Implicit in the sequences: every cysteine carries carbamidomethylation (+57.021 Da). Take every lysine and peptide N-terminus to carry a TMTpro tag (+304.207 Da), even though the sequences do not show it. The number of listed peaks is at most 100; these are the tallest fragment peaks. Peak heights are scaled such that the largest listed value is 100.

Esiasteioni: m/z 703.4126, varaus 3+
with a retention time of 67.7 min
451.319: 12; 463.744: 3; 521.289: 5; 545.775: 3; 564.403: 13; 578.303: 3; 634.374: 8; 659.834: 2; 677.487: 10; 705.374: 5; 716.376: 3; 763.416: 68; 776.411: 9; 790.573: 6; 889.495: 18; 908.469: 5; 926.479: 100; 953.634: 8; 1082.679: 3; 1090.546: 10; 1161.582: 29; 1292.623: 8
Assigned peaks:
| m/z | ion |
|---|---|
| 451.319 | y1 |
| 564.403 | y2 |
| 677.487 | y3 |
| 790.573 | y4 |
| 953.634 | y5 |
| 1082.679 | y6 |
| 705.374 | b4 |
| 776.411 | b5 |
| 889.495 | b6 |
| 578.303 | b8++ |
| 659.834 | b9++ |
| 716.376 | b10++ |
Shortlist:
- ADVDAIHEYLLLK	confident, 99%
Calculated monoisotopic mass: 2107.2174 Da; Error: -0.7 ppm; Bonds covered: 9 of 12; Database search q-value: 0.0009; Source protein: Probable ATP-dependent RNA helicase DDX41 (DDX41, Q9UJV9); Position in protein: 443-455; Organism: Homo sapiens; Precursor neutral mass: 2107.216 Da

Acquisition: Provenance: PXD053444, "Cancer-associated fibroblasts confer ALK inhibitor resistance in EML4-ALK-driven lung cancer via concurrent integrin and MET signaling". The sample was prepared from Homo sapiens. Digest: trypsin. Note that the instrument was Q Exactive.